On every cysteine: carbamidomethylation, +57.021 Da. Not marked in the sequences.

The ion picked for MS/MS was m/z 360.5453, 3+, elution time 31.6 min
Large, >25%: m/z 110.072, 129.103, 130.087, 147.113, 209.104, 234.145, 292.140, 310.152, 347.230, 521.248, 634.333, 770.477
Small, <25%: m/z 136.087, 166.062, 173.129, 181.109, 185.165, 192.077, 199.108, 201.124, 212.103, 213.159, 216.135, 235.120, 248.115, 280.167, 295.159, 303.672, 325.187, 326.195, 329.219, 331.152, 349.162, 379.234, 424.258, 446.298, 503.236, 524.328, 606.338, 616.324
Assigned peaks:
  147.11 y1 +K
  234.15 y2 +S
  347.23 y3 +L
  446.30 y4 +V
  770.48 y7 +PNL
  310.15 b3 +TAH
  521.25 b5 +PN
  634.33 b6 +L
  129.10 y1-H2O
  130.09 y1-NH3
  216.14 y2-H2O
  329.22 y3-H2O
  292.14 b3-H2O
  503.24 b5-H2O
  616.32 b6-H2O
  606.34 a6
  173.13 internal LS-CO
  181.11 internal AH-CO
  185.17 internal LV-CO
  201.12 internal LS
  209.10 internal AH
  212.10 internal PN
  213.16 internal LV
  235.12 internal HP
  325.19 internal PNL
  349.16 internal HPN
  424.26 internal PNLV
  110.07 imm(H)
Peptide: TAHPNLVLSK
Confidence: 0.99
Also possible: none found
PTMs: none; Chemical formula: C48H82N14O14; Calculated mass: 1078.6135 Da; Mass error: +0.5 ppm; Explained intensity: 89%; Cleavages seen: 6 of 9; Measured neutral mass: 1078.614 Da; Order not fixed by the main ion series: T1-H3, P4-N5

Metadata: The sample comes from Homo sapiens. Enzyme used for proteolysis: trypsin. Fragment ions were generated by HCD.